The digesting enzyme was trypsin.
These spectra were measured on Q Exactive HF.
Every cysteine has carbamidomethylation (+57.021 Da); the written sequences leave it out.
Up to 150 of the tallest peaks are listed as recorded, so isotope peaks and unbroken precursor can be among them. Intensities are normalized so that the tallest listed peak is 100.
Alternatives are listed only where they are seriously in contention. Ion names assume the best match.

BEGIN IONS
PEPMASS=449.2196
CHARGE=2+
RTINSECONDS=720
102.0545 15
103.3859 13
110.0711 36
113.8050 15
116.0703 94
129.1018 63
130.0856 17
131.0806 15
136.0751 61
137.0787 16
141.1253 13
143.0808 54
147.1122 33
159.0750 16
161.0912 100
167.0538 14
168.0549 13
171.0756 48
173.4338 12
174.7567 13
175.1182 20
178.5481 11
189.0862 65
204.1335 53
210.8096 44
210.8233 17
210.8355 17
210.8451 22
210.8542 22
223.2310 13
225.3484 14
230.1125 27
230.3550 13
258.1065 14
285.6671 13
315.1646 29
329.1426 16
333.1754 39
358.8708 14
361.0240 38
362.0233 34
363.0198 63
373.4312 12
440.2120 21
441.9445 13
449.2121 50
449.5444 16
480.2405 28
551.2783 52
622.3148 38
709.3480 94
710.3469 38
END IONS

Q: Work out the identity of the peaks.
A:
m/z 147.1122: y1
m/z 204.1335: y2
m/z 333.1754: y3
m/z 480.2405: y4
m/z 551.2783: y5
m/z 622.3148: y6
m/z 709.3480: y7
m/z 189.0862: b2
m/z 129.1018: y1-H2O
m/z 130.0856: y1-NH3
m/z 315.1646: y3-H2O
m/z 171.0756: b2-H2O
m/z 258.1065: b3-H2O
m/z 329.1426: b4-H2O
m/z 161.0912: a2
m/z 440.2120: parent-H2O^2
m/z 131.0806: SA-CO internal
m/z 143.0808: AA internal
m/z 159.0750: SA internal
m/z 230.1125: SAA internal
m/z 102.0545: immonium E
m/z 710.3469: y7 13C

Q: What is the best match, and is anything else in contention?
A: STSAAFEGK [near certain]

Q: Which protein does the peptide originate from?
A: UPF0577 protein KIAA1324-like (LOC116295656, A0A6P8HVN7, Actinia tenebrosa), residues 573 to 581.

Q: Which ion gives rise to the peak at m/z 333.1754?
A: The ion observed at m/z 333.1754 is y3. It represents the last 3 residues (EGK), charge 1+.

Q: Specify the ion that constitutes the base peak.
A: The m/z 161.0912 peak is a2, meaning the first 2 residues (ST), charge 1+, minus CO.

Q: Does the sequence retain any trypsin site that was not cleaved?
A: Missed sites: 0.